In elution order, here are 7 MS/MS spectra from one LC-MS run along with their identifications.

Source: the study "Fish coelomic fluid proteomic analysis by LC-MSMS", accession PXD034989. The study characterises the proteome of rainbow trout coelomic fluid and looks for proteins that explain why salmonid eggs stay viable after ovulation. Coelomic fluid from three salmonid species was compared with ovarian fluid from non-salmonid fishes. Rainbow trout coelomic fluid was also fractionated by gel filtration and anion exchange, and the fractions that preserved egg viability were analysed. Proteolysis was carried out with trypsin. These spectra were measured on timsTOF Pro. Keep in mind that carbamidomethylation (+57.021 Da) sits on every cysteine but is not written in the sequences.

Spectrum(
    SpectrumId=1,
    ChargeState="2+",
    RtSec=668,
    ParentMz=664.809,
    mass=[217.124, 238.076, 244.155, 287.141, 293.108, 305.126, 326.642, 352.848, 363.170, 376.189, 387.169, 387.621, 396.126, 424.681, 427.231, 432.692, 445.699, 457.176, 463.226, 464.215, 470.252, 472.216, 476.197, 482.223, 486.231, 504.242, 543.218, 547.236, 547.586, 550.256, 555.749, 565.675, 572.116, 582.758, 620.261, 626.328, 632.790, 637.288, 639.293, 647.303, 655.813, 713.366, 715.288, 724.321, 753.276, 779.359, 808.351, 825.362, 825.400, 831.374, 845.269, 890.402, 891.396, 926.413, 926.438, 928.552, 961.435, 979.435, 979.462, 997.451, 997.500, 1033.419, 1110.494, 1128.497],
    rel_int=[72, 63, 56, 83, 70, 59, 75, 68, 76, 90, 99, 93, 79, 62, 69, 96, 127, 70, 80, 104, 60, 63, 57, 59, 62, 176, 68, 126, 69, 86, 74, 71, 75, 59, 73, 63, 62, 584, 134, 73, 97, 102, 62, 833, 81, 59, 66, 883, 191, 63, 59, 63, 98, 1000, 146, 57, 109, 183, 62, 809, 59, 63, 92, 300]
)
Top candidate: SLMATTSSSSSNR (0.99)
Modifications: none
Measured neutral mass: 1327.603 Da
Residues the ladder does not order: S1-L2, S11-R13
What each peak is: 376.189 = y3, 463.226 = y4, 486.231 = b5-H2O, 504.242 = b5, 550.256 = y5, 555.749 = y11-H2O^2+, 620.261 = y6-NH3, 637.288 = y6, 724.321 = y7, 779.359 = b8, 808.351 = y8-NH3, 825.362 = y8, 926.413 = y9, 979.435 = y10-H2O, 997.451 = y10, 1110.494 = y11-H2O, 1128.497 = y11

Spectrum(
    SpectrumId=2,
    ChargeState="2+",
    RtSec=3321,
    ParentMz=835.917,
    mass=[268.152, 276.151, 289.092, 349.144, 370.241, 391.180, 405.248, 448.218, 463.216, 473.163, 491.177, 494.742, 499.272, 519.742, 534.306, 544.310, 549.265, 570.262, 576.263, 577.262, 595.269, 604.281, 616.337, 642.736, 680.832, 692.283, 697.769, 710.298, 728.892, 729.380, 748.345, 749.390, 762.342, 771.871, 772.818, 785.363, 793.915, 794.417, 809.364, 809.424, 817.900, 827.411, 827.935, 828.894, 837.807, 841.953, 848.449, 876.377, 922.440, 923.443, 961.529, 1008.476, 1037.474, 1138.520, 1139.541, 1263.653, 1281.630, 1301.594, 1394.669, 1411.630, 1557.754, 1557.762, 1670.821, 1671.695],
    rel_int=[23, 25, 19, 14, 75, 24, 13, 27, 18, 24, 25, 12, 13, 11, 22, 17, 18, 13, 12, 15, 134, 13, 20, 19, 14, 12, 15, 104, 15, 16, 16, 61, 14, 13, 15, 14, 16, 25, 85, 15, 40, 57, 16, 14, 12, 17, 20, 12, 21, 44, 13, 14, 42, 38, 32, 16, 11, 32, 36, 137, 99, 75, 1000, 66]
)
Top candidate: LKQYTDLVDGFDEK (0.99)
Modifications: none
Measured neutral mass: 1669.819 Da
Residues the ladder does not order: K2-Q3, G10-F11, E13-K14
What each peak is: 276.151 = y2, 370.241 = b3, 391.180 = y3, 577.262 = y5-H2O, 595.269 = y5, 616.337 = b5-H2O, 692.283 = y6-H2O, 710.298 = y6, 749.390 = b6, 809.364 = y7, 827.411 = parent-NH3^2+, 922.440 = y8, 961.529 = b8, 1037.474 = y9, 1138.520 = y10, 1301.594 = y11, 1411.630 = y12-H2O, 1557.754 = y13, 1670.821 = parent

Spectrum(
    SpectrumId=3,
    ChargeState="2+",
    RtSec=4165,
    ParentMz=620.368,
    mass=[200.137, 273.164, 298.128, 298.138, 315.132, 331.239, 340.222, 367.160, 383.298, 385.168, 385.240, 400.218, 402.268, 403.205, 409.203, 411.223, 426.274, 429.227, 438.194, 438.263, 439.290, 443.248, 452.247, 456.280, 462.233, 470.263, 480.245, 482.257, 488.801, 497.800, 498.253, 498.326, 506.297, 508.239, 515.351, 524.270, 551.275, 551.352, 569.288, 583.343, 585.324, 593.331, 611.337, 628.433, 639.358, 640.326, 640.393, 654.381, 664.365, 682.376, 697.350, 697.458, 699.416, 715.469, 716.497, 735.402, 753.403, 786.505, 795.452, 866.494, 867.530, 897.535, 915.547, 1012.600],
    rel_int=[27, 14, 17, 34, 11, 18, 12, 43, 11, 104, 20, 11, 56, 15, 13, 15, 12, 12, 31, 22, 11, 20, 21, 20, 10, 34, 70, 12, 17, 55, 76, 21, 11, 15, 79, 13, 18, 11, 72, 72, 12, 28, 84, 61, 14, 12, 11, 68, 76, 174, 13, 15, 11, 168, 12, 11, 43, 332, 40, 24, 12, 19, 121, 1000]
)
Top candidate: NIPEASLIALAK (0.99)
Modifications: none
Measured neutral mass: 1238.721 Da
Residues the ladder does not order: N1-I2, A9-K12
What each peak is: 200.137 = a2, 298.138 = int(PEA), 385.168 = int(PEAS), 385.240 = y4-NH3, 402.268 = y4, 411.223 = int(IPEA), 497.800 = y10-H2O^2+, 498.253 = int(PEASL), 498.326 = y5-NH3, 508.239 = b5-NH3, 515.351 = y5, 611.337 = int(PEASLI), 628.433 = y6, 697.458 = y7-H2O, 715.469 = y7, 786.505 = y8, 897.535 = y9-H2O, 915.547 = y9, 1012.600 = y10

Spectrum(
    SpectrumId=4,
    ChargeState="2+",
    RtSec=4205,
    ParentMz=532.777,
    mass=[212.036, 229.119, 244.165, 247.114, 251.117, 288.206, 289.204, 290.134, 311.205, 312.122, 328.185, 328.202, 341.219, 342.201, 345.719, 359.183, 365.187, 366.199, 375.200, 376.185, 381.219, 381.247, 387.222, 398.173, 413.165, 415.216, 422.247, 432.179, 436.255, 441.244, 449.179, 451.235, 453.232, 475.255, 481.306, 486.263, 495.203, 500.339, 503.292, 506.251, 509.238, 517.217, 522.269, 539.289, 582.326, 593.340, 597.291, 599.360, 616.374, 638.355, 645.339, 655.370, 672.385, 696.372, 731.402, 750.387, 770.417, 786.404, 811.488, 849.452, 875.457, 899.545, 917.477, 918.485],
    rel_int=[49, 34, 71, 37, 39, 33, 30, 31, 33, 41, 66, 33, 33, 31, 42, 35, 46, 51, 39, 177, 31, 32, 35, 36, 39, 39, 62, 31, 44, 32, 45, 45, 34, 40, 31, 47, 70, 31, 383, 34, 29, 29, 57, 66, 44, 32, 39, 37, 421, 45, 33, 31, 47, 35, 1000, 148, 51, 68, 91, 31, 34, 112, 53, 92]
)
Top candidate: FWDLSQLR (0.98)
Modifications: none
Measured neutral mass: 1063.539 Da
Residues the ladder does not order: S5-Q6, L7-R8
What each peak is: 229.119 = int(DL), 288.206 = y2, 366.199 = y6^2+, 449.179 = b3, 486.263 = y4-NH3, 503.292 = y4, 616.374 = y5, 731.402 = y6, 917.477 = y7

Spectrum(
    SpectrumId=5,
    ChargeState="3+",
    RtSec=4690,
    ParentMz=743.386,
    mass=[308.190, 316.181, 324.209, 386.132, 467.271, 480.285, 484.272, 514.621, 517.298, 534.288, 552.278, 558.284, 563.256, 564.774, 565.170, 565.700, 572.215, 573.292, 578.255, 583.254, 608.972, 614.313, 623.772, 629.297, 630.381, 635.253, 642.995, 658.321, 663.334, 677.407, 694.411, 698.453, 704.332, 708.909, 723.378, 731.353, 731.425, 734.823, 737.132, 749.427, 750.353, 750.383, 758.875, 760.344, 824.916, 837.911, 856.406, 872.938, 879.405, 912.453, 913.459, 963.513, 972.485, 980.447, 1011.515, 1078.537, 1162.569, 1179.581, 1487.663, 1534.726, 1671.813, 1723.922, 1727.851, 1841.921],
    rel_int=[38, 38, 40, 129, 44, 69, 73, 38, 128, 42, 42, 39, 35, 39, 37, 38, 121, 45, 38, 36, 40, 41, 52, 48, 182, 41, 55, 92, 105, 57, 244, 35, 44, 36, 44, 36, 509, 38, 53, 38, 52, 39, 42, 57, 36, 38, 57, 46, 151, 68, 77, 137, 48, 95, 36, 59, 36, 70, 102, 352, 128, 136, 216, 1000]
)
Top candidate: ATITPPLPEETDTMTLEQLK (0.90)
Modifications: none
Measured neutral mass: 2227.136 Da
Residues the ladder does not order: A1-T4, P6-L7, P8-E10, T13-M14, E17-K20
What each peak is: 484.272 = b5, 517.298 = y4, 534.288 = int(PPLPE), 572.215 = int(PEETD), 630.381 = y5, 663.334 = int(PPLPEE), 694.411 = b7, 731.425 = y6, 872.938 = y15^2+, 912.453 = y16-H2O^2+, 963.513 = y8, 1078.537 = y9, 1162.569 = y10-NH3, 1179.581 = y10, 1534.726 = y13, 1727.851 = y15-NH3, 1841.921 = y16

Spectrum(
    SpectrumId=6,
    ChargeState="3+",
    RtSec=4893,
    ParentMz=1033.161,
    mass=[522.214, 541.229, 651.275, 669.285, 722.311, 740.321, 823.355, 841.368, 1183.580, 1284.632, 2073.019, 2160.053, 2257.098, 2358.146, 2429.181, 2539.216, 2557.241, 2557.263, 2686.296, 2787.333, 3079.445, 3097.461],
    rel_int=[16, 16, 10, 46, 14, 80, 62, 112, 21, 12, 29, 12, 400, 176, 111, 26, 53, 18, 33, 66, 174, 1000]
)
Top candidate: FYTEQATPSPCLFSLATPSHPQDFSLR (0.90)
Modifications: only the fixed ones
Measured neutral mass: 3096.461 Da
Residues the ladder does not order: F1-Y2, P10-A16, P18-R27
What each peak is: 522.214 = int(YTEQ), 541.229 = b4, 651.275 = b5-H2O, 669.285 = b5, 722.311 = b6-H2O, 740.321 = b6, 823.355 = b7-H2O, 841.368 = b7, 1183.580 = y10, 1284.632 = y11, 2073.019 = y18, 2160.053 = y19, 2257.098 = y20, 2358.146 = y21, 2429.181 = y22, 2539.216 = y23-H2O, 2557.241 = y23, 2686.296 = y24, 2787.333 = y25, 3097.461 = parent

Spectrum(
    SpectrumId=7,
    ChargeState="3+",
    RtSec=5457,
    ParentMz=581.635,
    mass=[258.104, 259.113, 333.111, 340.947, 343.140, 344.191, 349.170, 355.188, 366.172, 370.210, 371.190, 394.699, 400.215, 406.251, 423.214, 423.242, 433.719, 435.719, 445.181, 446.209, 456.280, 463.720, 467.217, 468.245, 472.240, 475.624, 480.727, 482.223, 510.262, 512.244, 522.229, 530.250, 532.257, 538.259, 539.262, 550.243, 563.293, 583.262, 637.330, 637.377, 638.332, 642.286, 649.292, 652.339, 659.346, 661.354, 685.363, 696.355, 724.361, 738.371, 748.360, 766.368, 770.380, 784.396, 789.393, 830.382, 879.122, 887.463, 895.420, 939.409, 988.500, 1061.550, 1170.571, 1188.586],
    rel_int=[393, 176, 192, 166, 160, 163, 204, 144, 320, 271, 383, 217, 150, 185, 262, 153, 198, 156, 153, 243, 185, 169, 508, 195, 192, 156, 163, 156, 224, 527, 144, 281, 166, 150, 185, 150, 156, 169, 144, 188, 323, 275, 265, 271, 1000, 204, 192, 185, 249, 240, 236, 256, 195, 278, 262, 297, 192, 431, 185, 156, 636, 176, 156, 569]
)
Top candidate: ALADALEATVEHVFEK (0.90)
Modifications: none
Measured neutral mass: 1741.883 Da
Residues the ladder does not order: A1-D4, A5-L6, E7-A8, H12-K16
What each peak is: 371.190 = b4, 394.699 = y6^2+, 435.719 = y7-NH3^2+, 659.346 = y5, 770.380 = y6-H2O, 887.463 = y7, 988.500 = y8, 1170.571 = y10-H2O, 1188.586 = y10